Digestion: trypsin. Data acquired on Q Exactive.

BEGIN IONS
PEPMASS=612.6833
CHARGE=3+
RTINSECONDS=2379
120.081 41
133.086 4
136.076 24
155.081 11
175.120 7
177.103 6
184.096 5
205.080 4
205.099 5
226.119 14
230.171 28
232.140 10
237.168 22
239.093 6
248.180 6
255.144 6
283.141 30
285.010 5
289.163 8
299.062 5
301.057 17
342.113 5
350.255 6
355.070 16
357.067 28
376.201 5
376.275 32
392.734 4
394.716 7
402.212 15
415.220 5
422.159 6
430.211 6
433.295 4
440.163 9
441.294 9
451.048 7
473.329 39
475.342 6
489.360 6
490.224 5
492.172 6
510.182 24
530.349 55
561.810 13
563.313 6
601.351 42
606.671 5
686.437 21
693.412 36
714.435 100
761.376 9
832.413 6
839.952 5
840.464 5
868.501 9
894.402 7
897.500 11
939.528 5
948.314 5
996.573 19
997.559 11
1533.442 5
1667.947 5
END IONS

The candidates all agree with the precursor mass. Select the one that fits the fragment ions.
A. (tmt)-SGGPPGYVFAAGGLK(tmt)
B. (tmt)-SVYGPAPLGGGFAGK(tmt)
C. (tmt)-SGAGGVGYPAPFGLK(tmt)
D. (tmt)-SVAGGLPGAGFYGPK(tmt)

Choice D ((tmt)-SVAGGLPGAGFYGPK(tmt)). The b and y ion matches total 2 for A, 2 for B, 2 for C and 11 for D.

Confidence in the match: 0.99
Assigned peaks:
120.081	immonium F
136.076	immonium Y
155.081	internal PG
177.103	internal GF-CO
205.099	internal GF
226.119	internal PGA
230.171	whole tag
237.168	y2^2+
283.141	internal PGAG
376.275	y1
430.211	internal PGAGF
473.329	y2
530.349	y3
561.810	y9^2+
601.351	b5
686.437	a6
693.412	y4
714.435	b6
868.501	b8
897.500	y6
996.573	b10